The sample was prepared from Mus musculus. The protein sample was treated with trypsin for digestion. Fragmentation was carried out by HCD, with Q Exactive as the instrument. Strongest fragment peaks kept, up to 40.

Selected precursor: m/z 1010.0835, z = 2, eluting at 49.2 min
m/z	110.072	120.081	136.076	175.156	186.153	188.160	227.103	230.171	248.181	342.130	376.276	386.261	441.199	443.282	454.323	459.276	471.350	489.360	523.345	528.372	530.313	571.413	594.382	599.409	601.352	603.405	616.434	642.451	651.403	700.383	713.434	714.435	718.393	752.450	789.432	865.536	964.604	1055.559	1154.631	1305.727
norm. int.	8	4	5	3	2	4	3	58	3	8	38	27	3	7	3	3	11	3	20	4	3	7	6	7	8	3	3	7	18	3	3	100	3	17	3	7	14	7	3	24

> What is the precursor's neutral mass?
That works out to 2018.152 Da: (m/z − 1.00728) × 2.

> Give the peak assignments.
{"y1": 376.276, "y2": 523.345, "y3": 594.382, "y4": 651.403, "y5": 752.450, "y6": 865.536, "y7": 964.604, "y10": 1305.727, "b2": 471.350, "b3": 528.372, "b4": 599.409, "b5": 714.435, "b8": 1055.559, "b9": 1154.631, "b2-NH3": 454.323, "a4": 571.413, "internal PE": 227.103, "internal DPE": 342.130, "internal PEDV": 441.199, "internal K[+229.1629]GAD": 601.352, "Imm-F": 120.081, "tag ion": 230.171}

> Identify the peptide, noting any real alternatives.
LK[+229.1629]GADPEDVITGAFK[+229.1629]
Reliability: confident, 99%
Not ruled out: none found

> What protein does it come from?
Myosin regulatory light chain 11 (Myl11, P97457), residues 91 to 105 (other genes whose proteins hold it: 1).